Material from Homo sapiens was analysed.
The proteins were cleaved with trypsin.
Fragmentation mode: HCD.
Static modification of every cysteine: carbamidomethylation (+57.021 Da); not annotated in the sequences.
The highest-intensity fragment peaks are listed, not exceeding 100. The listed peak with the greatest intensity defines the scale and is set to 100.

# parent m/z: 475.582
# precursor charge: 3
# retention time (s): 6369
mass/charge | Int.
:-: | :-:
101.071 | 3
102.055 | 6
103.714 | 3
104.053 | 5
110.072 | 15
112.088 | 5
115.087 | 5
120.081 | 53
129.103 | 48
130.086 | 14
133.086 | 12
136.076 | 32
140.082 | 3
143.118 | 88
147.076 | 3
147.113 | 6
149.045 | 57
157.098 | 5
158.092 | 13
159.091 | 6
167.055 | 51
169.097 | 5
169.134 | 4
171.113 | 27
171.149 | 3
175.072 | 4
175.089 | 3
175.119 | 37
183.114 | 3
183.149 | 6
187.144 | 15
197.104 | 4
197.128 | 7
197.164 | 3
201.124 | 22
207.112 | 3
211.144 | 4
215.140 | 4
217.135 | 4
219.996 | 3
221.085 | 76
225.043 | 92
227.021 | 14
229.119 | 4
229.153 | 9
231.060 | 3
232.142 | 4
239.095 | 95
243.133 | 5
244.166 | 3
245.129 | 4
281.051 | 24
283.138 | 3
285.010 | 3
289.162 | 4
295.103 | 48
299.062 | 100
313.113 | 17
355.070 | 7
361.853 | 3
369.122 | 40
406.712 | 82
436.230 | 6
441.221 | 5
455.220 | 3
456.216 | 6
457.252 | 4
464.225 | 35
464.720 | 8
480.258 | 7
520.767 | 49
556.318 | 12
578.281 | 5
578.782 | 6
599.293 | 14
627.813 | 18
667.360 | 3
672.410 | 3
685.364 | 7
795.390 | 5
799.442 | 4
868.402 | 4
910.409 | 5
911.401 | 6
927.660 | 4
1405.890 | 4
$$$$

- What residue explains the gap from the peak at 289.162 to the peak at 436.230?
  Gap: 147.068 | Match: phenylalanine (F) | Residue mass: 147.068

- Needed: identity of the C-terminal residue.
  Arginine, R.

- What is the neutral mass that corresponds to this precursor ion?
  Taking the proton mass 1.00728 off the m/z and then multiplying by 3 gives 1423.724 Da.

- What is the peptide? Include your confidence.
  AVVDLN[Deamidated]GRYFGGR (confidence 0.99)

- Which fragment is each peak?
  immonium R-17 at 112.088; immonium F at 120.081; immonium Y at 136.076; a2 at 143.118; y1-17 at 158.092; b2 at 171.113; y1 at 175.119; y2 at 232.142; y3 at 289.162; y7^2+ at 406.712; y4 at 436.230; y8^2+ at 464.225; y9^2+ at 520.767; y10^2+ at 578.281; y10^2+ isotope at 578.782; y5 at 599.293; y11^2+ at 627.813; y7-17 at 795.390; y8-17 at 910.409

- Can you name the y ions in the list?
  y1, y2, y3, y4, y5, y7, y8, y9, y10 and y11.

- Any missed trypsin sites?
  No cut occurred after R8, so the count is 1.

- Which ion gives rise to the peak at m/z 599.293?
  m/z 599.293 is labelled y5, which refers to the last 5 residues (YFGGR), charge 1+.

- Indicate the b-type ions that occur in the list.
  b2.